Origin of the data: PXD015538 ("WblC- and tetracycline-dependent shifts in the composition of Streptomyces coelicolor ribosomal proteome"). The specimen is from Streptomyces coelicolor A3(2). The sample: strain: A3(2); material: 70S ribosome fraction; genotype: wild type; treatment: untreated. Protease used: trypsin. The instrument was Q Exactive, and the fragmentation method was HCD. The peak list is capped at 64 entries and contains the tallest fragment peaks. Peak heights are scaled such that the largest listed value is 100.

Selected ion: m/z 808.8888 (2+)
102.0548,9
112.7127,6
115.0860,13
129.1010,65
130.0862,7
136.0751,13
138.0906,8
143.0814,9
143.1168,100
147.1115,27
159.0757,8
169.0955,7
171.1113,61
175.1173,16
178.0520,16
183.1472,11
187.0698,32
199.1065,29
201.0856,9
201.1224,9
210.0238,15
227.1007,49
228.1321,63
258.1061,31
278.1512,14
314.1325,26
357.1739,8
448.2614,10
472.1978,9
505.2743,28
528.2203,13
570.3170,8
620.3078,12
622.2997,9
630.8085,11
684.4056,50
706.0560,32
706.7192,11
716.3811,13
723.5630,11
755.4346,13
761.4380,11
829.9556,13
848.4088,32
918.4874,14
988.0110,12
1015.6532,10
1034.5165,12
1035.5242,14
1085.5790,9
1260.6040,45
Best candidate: AVGEPESVDIDGAVMK, 99%
Theoretical neutral mass: 1615.7763 Da
Precursor error: -8.2 ppm
Backbone bonds with an ion: 10 of 15
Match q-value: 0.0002
Protein match: Membrane protein (SCO2616, Q8CJZ0)
Observed mass: 1615.763 Da
Fragment annotation: a2 143.1168, y1-H2O 129.1010, b3 228.1321, b2 171.1113, int. EP 227.1007, y12 1260.6040, int. GE 187.0698, y8 848.4088, int. EP-CO 199.1065, y5 505.2743, y1 147.1115, int. PES 314.1325, y2 278.1512, y10 isotope 1035.5242, y10 1034.5165, y6 620.3078, y12++ 630.8085, y4 448.2614, Imm-E 102.0548, y12-NH3++ 622.2997, b4 357.1739, int. GE-CO 159.0757, y1-NH3 130.0862